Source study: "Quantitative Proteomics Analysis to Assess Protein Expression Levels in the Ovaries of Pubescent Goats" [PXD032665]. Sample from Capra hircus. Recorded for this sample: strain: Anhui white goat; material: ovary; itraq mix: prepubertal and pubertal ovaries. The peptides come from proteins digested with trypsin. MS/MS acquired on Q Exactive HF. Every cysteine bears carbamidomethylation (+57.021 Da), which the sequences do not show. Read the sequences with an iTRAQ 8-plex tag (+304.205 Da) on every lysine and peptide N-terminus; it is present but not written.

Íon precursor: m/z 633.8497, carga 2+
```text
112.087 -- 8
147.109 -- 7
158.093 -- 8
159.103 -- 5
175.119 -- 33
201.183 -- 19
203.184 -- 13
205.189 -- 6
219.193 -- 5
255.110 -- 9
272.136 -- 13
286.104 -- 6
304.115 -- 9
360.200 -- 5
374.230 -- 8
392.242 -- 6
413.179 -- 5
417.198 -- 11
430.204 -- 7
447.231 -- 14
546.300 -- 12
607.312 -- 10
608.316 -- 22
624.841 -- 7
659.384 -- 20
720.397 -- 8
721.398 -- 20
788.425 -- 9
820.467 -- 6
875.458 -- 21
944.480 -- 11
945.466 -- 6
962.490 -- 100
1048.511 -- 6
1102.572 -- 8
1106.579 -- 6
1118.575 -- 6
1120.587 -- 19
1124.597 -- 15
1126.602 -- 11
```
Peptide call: SSELVSANR
Probability correct: 0.99
Also possible: -
PTMs: only the fixed ones | Chemical formula: C45[13C]7H91N16[15N]O19 | Matched intensity: 41% | Backbone bonds with an ion: 7 of 8 | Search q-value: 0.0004 | Order not shown by the fragments: A7-N8
Ions assigned:
immonium R-NH3	112.087
y(1)-NH3	158.093
y(1)	175.119
y(2)-NH3	272.136
y(3)	360.200
b(1)	392.242
y(4)-NH3	430.204
y(4)	447.231
y(5)	546.300
b(3)	608.316
p-H2O++	624.841
y(6)	659.384
b(4)	721.398
y(7)	788.425
b(5)	820.467
y(8)	875.458